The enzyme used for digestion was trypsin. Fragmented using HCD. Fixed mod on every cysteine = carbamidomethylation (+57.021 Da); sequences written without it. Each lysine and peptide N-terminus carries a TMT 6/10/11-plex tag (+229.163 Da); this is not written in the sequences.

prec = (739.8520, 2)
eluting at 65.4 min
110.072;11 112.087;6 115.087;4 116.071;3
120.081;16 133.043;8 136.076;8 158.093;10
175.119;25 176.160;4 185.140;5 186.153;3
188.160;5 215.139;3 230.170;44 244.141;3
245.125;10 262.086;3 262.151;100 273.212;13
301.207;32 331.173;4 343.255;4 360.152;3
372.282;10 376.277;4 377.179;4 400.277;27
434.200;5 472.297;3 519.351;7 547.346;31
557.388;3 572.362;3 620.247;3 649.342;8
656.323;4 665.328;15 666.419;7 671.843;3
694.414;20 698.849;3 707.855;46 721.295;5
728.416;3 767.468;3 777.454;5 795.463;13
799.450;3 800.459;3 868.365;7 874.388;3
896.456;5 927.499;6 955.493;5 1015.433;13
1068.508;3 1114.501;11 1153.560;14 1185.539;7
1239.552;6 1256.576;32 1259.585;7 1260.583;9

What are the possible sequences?
#1 AVFFTCM[Oxidation]DSR	very strong

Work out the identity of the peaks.
112.087 immonium R-NH3 | 120.081 immonium F | 133.043 immonium C(cam) | 158.093 y1-NH3 | 175.119 y1 | 230.170 tag ion | 244.141 y2-H2O | 245.125 y2-NH3 | 262.086 internal TC | 262.151 y2 | 273.212 a1 | 301.207 b1 | 360.152 y3-NH3 | 372.282 a2 | 377.179 y3 | 400.277 b2 | 519.351 a3 | 547.346 b3 | 620.247 y5-CH4SO | 666.419 a4 | 694.414 b4 | 707.855 p-CH4SO^2 | 721.295 y6-CH4SO | 767.468 a5 | 777.454 b5-H2O | 795.463 b5 | 868.365 y7-CH4SO | 927.499 a6 | 955.493 b6 | 1015.433 y8-CH4SO | 1114.501 y9-CH4SO | 1153.560 b8-CH4SO

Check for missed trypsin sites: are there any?
Zero.